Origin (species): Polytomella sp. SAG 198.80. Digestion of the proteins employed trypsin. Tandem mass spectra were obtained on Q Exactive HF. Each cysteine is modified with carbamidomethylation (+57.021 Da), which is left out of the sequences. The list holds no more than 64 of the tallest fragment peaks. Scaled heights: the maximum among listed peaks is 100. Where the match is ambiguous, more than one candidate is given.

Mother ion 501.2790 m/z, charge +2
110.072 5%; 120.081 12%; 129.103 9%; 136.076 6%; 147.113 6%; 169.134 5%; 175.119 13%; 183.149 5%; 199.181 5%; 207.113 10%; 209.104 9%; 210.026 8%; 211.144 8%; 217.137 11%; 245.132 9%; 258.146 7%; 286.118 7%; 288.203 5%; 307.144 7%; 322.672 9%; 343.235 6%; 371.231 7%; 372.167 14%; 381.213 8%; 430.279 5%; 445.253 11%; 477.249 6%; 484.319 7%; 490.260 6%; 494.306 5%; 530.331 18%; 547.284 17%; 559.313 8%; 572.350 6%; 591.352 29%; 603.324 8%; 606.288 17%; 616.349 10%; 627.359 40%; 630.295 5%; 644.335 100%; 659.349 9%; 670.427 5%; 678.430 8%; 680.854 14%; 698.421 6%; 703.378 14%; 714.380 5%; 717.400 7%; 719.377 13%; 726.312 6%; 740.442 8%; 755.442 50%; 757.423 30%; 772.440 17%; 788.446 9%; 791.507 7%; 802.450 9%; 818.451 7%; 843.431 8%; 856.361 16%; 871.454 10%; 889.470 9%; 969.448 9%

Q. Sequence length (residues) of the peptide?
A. Residue count: 9.

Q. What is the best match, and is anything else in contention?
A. LMLPGEVSR
How sure: high, 99%

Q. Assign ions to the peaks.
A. y6 (644.335), y7 (757.423), y5 (547.284), y1 (175.119), a2 (217.137), y6++ (322.672), b2 (245.132), y4 (490.260)

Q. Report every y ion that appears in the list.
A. y1, y4, y5, y6 and y7.